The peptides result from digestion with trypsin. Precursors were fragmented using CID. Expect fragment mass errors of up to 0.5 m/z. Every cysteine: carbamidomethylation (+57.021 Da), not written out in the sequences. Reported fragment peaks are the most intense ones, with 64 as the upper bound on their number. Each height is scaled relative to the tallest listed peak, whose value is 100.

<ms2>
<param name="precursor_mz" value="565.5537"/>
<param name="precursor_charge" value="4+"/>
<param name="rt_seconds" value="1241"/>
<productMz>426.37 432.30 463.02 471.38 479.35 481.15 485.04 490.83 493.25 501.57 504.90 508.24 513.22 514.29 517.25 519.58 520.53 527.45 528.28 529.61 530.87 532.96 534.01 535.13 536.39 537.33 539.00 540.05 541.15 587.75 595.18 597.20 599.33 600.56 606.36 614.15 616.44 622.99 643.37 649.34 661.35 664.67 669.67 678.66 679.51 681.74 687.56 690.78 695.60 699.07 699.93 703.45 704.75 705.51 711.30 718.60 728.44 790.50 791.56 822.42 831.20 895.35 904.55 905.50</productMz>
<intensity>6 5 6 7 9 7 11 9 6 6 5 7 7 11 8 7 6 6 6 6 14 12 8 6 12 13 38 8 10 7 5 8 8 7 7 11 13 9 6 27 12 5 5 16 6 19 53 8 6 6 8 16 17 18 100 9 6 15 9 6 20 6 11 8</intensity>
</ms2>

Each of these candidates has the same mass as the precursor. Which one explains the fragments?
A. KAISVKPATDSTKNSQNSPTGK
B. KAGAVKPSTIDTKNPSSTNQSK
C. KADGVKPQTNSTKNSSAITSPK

C, sequence KADGVKPQTNSTKNSSAITSPK.

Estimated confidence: 0.99
Marked peaks:
m/z 432.30: y4
m/z 616.44: y6
m/z 703.45: y7
m/z 790.50: y8
m/z 904.55: y9
m/z 718.60: y14(2+)
m/z 831.20: y16(2+)
m/z 597.20: y17(3+)
m/z 649.34: y19(3+)
m/z 687.56: y20(3+)
m/z 711.30: y21(3+)
m/z 471.38: b5
m/z 678.66: b13(2+)
m/z 791.56: y8 13C